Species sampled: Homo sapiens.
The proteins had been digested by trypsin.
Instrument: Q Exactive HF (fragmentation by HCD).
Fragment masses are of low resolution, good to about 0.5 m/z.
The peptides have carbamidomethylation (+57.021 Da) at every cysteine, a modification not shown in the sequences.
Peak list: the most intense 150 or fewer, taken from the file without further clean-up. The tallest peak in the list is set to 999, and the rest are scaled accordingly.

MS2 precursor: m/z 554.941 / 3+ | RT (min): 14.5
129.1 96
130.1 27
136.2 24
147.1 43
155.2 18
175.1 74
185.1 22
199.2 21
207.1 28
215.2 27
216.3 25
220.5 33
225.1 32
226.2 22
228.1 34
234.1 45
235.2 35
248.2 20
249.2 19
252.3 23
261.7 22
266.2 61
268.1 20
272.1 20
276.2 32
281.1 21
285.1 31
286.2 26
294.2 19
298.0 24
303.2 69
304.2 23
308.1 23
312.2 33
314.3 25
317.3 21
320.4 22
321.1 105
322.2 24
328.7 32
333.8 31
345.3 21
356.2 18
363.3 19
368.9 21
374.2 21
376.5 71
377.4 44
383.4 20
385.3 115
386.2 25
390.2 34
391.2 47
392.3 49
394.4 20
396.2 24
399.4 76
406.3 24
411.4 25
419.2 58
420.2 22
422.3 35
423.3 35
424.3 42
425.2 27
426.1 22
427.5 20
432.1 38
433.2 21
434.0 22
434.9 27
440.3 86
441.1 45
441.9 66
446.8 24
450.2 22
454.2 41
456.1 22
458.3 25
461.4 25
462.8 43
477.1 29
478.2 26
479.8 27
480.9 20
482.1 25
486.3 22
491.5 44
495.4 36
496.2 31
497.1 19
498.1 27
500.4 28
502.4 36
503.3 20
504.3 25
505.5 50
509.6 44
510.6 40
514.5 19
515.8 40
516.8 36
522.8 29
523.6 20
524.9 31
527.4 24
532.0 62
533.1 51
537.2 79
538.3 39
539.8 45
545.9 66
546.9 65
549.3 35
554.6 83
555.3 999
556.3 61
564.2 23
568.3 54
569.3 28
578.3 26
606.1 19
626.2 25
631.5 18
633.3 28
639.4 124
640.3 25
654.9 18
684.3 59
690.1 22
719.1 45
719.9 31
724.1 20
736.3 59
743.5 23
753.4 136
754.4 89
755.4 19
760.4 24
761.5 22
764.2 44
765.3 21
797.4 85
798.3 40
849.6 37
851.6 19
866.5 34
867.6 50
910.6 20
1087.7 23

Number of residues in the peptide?
The peptide has 13 residues.

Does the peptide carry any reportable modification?
No, nothing to report.

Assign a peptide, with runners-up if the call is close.
HKCEELLNAQHQR [very strong]

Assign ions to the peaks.
753.4 y6 | 639.4 y5 | 440.3 y3 | 797.4 b6 | 537.2 b4-H2O | 399.4 b6 2+ | 175.1 y1 | 303.2 y2 | 266.2 b2 | 684.3 b5 | 568.3 y4 | 509.6 y12 3+ | 798.3 b6 13C | 866.5 y7 | 640.3 y5 13C | 434.0 y7 2+ | 248.2 b2-H2O

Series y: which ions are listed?
y1, y2, y3, y4, y5, y6, y7 and y12.

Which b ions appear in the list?
b2, b5 and b6.

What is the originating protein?
Coiled-coil domain-containing protein 91 (CCDC91, Q7Z6B0), residues 245 to 257.

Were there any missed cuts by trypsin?
1: after K2.